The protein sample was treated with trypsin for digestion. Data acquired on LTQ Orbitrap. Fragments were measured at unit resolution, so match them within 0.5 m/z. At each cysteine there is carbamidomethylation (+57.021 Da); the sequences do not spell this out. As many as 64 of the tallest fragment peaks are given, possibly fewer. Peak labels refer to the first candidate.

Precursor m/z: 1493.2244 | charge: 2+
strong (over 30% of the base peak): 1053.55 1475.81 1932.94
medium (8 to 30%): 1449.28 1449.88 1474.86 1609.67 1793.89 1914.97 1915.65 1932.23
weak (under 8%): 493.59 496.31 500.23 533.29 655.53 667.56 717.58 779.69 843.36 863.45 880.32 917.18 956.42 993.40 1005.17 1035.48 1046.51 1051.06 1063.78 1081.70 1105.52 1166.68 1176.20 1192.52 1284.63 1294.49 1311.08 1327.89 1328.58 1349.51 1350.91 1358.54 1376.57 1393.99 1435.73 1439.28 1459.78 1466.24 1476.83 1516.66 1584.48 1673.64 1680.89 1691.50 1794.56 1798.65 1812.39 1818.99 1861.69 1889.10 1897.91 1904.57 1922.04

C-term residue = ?
Arginine, R.

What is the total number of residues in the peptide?
Residue count: 27.

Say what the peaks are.
y7+ = 843.36, y8+ = 956.42, y9+ = 1053.55, y10+ = 1166.68, y11+ = 1294.49, y14+ = 1609.67, y15+ = 1680.89, y16+ = 1793.89, y17+ = 1922.04, y23++ = 1284.63, y26++ = 1435.73, b8+ = 880.32, b11+ = 1192.52, b13+ = 1376.57, b18+ = 1932.94, y9-H2O+ = 1035.48, b8-NH3+ = 863.45, b10-H2O+ = 1046.51, b13-H2O+ = 1358.54, b14-NH3+ = 1474.86, b16-H2O+ = 1673.64, b18-H2O+ = 1914.97

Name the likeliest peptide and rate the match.
DSQSANNYALQLADTVQIPLDETEPPR
Match probability: 99%
Not ruled out: none close